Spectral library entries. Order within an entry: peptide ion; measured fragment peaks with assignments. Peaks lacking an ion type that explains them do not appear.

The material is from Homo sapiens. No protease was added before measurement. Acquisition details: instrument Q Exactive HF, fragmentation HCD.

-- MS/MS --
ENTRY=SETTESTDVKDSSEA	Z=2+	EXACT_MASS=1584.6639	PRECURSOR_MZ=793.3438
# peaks
moz:1167.500 h:19 annotation:y11
moz:1038.463 h:49 annotation:y10
moz:951.432 h:23 annotation:y9
moz:850.380 h:15 annotation:y8
moz:735.350 h:15 annotation:y7
moz:636.286 h:39 annotation:y6
moz:635.251 h:8 annotation:b6
moz:530.210 h:19 annotation:b5-18
moz:419.177 h:10 annotation:b4
moz:401.167 h:38 annotation:b4-18
moz:332.145 h:9 annotation:ETT internal
moz:318.130 h:36 annotation:b3
moz:314.135 h:21 annotation:ETT-18 internal
moz:306.129 h:12 annotation:y3
moz:300.120 h:26 annotation:b3-18
moz:231.097 h:15 annotation:ET internal
moz:219.097 h:12 annotation:y2
moz:217.082 h:100 annotation:b2
moz:213.087 h:9 annotation:ET-18 internal
moz:203.103 h:19 annotation:TT internal
moz:201.087 h:42 annotation:y2-18
moz:199.072 h:11 annotation:b2-18
moz:189.087 h:44 annotation:a2
moz:185.093 h:28 annotation:TT-18 internal
moz:175.108 h:17 annotation:TT-28 internal
Conf.: 0.99